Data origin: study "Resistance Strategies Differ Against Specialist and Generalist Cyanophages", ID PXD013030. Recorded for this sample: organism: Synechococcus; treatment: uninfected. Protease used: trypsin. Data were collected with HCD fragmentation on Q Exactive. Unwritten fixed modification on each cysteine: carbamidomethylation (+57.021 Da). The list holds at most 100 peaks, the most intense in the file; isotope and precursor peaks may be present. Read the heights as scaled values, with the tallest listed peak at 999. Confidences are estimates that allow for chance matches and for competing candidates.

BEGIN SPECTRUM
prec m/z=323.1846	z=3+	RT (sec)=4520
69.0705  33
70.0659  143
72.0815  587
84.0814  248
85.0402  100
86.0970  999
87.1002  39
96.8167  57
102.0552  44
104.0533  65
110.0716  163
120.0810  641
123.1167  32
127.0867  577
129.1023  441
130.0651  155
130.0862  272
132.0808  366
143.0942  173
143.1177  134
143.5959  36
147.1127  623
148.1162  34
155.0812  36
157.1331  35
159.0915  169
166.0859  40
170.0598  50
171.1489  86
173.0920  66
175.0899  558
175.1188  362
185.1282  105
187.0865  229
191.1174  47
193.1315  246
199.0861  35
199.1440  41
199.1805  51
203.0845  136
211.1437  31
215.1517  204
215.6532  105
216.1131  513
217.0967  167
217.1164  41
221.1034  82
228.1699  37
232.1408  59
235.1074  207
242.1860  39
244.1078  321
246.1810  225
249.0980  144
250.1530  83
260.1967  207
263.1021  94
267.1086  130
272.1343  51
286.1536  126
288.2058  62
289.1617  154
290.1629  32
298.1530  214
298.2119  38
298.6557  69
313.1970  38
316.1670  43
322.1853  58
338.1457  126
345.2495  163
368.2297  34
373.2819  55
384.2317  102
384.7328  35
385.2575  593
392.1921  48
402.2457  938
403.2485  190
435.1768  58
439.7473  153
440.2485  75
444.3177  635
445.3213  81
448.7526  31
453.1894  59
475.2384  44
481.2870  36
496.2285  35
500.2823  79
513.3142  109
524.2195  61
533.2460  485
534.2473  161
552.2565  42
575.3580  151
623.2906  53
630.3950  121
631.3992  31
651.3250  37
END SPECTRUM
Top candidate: AEHWVVVK 99%
Molecular formula: C46H70N12O11; Calculated mass: 966.5287 Da; Explained intensity: 29%
Peak annotations: 72.0815 (imm V), 84.0814 (imm K-NH3), 102.0552 (imm E), 110.0716 (imm H), 129.1023 (y1-H2O), 130.0862 (y1-NH3), 147.1127 (y1), 148.1162 (y1 iso1), 159.0915 (imm W), 173.0920 (a2), 228.1699 (y2-H2O), 246.1810 (y2), 298.2119 (int(VVV)), 338.1457 (b3), 345.2495 (y3), 384.2317 (y6^2), 384.7328 (y6^2 iso1), 435.1768 (int(EHW-H2O)), 439.7473 (y7-H2O^2), 440.2485 (y7-H2O^2 iso1), 444.3177 (y4), 445.3213 (y4 iso1), 448.7526 (y7^2), 453.1894 (int(EHW)), 496.2285 (a4), 524.2195 (b4), 552.2565 (int(EHWV)), 623.2906 (b5), 630.3950 (y5), 631.3992 (y5 iso1)